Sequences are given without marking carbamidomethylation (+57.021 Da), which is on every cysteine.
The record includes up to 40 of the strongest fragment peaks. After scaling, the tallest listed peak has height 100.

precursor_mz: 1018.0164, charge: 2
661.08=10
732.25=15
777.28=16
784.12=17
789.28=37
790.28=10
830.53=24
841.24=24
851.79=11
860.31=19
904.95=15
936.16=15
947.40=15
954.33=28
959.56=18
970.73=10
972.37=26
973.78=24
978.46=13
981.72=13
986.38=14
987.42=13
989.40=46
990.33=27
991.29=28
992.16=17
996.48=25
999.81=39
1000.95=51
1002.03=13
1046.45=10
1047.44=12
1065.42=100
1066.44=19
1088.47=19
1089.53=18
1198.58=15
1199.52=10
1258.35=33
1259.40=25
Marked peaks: 732.25 is y6; 789.28 is y7 +G; 860.31 is y8 +A; 989.40 is y9 +E; 1088.47 is y10 +V; 777.28 is b7; 947.40 is b9 +GL; 1046.45 is b10 +V; 972.37 is y9-NH3; 790.28 is y7 isotope; 990.33 is y9 isotope
Possible sequences:
1) AYVTENVGLVEAGCVNLAR - 0.90
Modified residues: only the fixed ones; Formula: C87H143N25O29S; Calculated monoisotopic mass: 2034.0204 Da; Intensity explained: 27%; Cleavages seen: 6 of 18; Precursor neutral mass: 2034.018 Da

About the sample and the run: Enzyme used for proteolysis: trypsin. Method used for fragmentation: CID. Expect fragment mass errors of up to 0.5 m/z.